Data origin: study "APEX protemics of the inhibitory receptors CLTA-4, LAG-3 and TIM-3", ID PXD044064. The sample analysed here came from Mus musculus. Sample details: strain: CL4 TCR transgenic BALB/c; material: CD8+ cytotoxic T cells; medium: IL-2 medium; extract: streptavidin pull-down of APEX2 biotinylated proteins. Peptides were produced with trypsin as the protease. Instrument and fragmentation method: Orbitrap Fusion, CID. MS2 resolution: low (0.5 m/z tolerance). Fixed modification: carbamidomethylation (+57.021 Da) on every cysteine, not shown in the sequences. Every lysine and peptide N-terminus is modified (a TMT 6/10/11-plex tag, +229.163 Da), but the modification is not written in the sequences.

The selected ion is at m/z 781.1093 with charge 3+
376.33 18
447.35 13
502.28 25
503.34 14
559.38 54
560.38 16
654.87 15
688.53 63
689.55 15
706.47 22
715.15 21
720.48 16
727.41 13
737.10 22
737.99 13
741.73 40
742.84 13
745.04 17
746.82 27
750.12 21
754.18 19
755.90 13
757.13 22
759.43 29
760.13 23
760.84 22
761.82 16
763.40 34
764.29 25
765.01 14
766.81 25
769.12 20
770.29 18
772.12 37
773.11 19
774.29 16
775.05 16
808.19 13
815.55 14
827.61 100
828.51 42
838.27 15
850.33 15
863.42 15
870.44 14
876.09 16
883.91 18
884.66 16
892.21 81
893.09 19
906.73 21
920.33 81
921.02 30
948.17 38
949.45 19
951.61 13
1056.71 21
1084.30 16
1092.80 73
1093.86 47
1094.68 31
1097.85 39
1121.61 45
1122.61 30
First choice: DVDGAYMTKVDLQAK (confidence 0.99)
Formula: C95[13C]12H176N21[15N]3O31S
Monoisotopic mass: 2340.2968 Da
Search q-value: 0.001
Protein match: Keratin, type II cytoskeletal 1 (KRT1, P04264)
Protein positions: 290-304
Observed mass: 2340.306 Da
Explained peaks: 376.33 y_1; 447.35 y_2; 688.53 y_4; 746.82 y_9++; 863.42 y_11++; 892.21 y_12++; 949.45 y_13++; 559.38 b_3; 850.33 b_6; 720.48 b_9++; 827.61 b_11++; 948.17 b_13++; 560.38 b_3 isotope; 689.55 y_4 isotope